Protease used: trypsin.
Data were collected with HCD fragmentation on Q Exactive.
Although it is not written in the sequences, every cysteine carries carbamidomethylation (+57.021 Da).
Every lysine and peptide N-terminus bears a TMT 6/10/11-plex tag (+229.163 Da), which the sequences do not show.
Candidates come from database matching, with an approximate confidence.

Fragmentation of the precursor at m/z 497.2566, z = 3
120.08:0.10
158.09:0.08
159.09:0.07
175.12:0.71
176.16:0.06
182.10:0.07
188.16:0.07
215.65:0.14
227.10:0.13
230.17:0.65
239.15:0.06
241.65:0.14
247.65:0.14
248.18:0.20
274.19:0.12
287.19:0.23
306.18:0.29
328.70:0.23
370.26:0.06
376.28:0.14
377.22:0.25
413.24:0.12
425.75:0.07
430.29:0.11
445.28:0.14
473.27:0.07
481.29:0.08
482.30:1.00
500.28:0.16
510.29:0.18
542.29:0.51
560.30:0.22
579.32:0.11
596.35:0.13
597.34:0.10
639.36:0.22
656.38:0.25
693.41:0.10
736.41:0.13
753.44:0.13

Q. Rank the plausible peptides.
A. {"GWS[Phospho]PPPEVRR": 0.99}

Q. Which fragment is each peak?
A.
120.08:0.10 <?>
158.09:0.08 <y1-NH3>
159.09:0.07 <W immonium>
175.12:0.71 <y1>
176.16:0.06 <?>
182.10:0.07 <?>
188.16:0.07 <?>
215.65:0.14 <y3++>
227.10:0.13 <PE internal>
230.17:0.65 <whole tag>
239.15:0.06 <?>
241.65:0.14 <?>
247.65:0.14 <?>
248.18:0.20 <?>
274.19:0.12 <?>
287.19:0.23 <b1>
306.18:0.29 <?>
328.70:0.23 <y5++>
370.26:0.06 <?>
376.28:0.14 <?>
377.22:0.25 <y6++>
413.24:0.12 <?>
425.75:0.07 <y7++>
430.29:0.11 <y3>
445.28:0.14 <a2>
473.27:0.07 <b2>
481.29:0.08 <?>
482.30:1.00 <?>
500.28:0.16 <?>
510.29:0.18 <?>
542.29:0.51 <b3-H3PO4>
560.30:0.22 <?>
579.32:0.11 <PPEVR internal>
596.35:0.13 <?>
597.34:0.10 <?>
639.36:0.22 <?>
656.38:0.25 <y5>
693.41:0.10 <?>
736.41:0.13 <?>
753.44:0.13 <y6>

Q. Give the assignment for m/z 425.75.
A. Assignment for m/z 425.75: y7++, i.e. the last 7 residues (PPPEVRR), charge 2+.